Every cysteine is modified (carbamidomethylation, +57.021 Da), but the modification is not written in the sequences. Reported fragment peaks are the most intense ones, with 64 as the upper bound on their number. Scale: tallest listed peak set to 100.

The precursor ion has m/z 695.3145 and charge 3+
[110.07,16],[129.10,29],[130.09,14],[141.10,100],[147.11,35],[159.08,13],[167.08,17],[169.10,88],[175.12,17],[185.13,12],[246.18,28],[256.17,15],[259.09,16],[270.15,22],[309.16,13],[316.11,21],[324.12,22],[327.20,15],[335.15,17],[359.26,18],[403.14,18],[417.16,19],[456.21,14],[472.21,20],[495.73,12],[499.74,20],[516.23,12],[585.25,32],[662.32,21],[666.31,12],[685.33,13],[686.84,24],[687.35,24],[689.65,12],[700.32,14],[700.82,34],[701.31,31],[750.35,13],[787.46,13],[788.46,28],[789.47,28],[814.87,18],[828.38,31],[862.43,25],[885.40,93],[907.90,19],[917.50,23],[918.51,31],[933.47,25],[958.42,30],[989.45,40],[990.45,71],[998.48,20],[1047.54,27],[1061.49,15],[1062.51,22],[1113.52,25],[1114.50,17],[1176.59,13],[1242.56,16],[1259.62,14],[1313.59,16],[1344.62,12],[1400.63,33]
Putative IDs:
- [+26.0157]-AATGEEVSAEDLGGADLHCR [90%]
Modifications: an acetaldehyde adduct on the N-terminus | Calculated mass: 2082.9276 Da | Matched intensity: 53% | Backbone bonds with an ion: 15 of 19 | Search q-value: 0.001 | From protein: Methylcrotonoyl-CoA carboxylase beta chain, mitochondrial (MCCC2, Q9HCC0) | Organism: Homo sapiens | Stretches of unproven order: A1-A2, G4-E5, S8-A9, D16-L17
Annotation:
110.07	immonium H
141.10	a2
159.08	int TG
169.10	b2
175.12	y1
259.09	int EE
270.15	b3
309.16	b4-H2O
316.11	int GEE
335.15	y2
403.14	int SAED
417.16	int TGEE
456.21	b5
472.21	y3
499.74	y9^2
585.25	b6
666.31	b7-H2O
689.65	precursor-NH3^3
700.32	y5
700.82	y13^2
750.35	y14^2
814.87	y15^2
828.38	y7
885.40	y8
907.90	y17^2
958.42	y18^2
998.48	y9
1113.52	y10
1242.56	y11
1313.59	b14
1400.63	y13

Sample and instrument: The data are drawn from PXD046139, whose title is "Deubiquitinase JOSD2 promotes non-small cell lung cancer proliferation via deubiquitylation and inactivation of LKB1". Origin (species): Homo sapiens. Sample details: material: cell lysate affinity pull-down. The proteins underwent trypsin digestion. Instrument: Q Exactive Plus (fragmentation by HCD).